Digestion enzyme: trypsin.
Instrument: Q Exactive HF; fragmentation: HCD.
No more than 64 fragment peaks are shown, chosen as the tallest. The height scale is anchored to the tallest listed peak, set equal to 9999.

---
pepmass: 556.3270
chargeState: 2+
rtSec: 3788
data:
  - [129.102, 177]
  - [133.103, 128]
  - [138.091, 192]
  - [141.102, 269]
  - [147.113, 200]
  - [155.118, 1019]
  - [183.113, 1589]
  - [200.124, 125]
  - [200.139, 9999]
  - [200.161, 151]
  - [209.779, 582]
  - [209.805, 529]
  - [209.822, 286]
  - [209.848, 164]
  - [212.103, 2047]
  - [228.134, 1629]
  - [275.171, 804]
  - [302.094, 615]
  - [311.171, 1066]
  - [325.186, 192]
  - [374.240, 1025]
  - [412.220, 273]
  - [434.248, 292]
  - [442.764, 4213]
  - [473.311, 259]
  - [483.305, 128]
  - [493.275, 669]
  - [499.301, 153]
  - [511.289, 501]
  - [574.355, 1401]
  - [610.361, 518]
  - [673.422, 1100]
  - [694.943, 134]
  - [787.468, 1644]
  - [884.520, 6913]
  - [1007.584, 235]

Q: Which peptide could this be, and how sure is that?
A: NLPNVTVVGAK (confidence 0.99)

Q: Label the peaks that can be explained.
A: 200.139 a2; 884.520 y9; 442.764 y9 2+; 212.103 internal PN; 787.468 y8; 228.134 b2; 574.355 y6; 673.422 y7; 311.171 internal PNV; 374.240 y4; 275.171 y3; 511.289 internal PNVTV; 434.248 y9-NH3 2+; 412.220 internal PNVT; 473.311 y5; 147.113 y1; 325.186 b3; 129.102 y1-H2O; 499.301 y10 2+

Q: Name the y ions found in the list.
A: y1, y3, y4, y5, y6, y7, y8, y9 and y10.

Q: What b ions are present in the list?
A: b2 and b3.